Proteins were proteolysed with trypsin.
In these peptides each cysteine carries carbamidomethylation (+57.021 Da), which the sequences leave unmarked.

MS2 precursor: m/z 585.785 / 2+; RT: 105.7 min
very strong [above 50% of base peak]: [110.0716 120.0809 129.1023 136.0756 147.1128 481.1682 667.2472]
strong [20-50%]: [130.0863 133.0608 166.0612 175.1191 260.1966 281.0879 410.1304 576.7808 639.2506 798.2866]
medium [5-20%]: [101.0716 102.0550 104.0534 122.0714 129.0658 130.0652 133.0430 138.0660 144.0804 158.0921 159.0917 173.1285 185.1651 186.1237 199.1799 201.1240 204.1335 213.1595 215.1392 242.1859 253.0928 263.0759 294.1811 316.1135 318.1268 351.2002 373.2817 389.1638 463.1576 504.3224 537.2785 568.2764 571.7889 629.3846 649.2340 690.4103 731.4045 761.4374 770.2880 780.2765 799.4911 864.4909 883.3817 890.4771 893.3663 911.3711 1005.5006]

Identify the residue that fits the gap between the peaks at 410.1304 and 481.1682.
Gap 71.0378: alanine (A), residue mass 71.0371.

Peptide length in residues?
Residue count: 9.

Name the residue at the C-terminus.
K (lysine).

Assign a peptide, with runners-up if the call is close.
[Formyl]-HDEAWMILK (90%)

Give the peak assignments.
129.1023 -> y1-H2O, 110.0716 -> imm(H), 147.1128 -> y1, 667.2472 -> b5, 481.1682 -> b4, 798.2866 -> b6, 130.0863 -> y1-NH3, 260.1966 -> y2, 166.0612 -> b1, 281.0879 -> b2, 410.1304 -> b3, 639.2506 -> a5, 576.7808 -> prec-H2O++, 159.0917 -> imm(W), 1005.5006 -> y8, 102.0550 -> imm(E), 770.2880 -> a6, 373.2817 -> y3, 761.4374 -> y6, 780.2765 -> b6-H2O, 649.2340 -> b5-H2O, 890.4771 -> y7, 893.3663 -> b7-H2O, 104.0534 -> imm(M), 253.0928 -> a2, 138.0660 -> a1, 911.3711 -> b7, 463.1576 -> b4-H2O, 263.0759 -> b2-H2O, 389.1638 -> internal AWM, 242.1859 -> y2-H2O, 504.3224 -> y4, 883.3817 -> a7, 316.1135 -> internal DEA, 318.1268 -> internal WM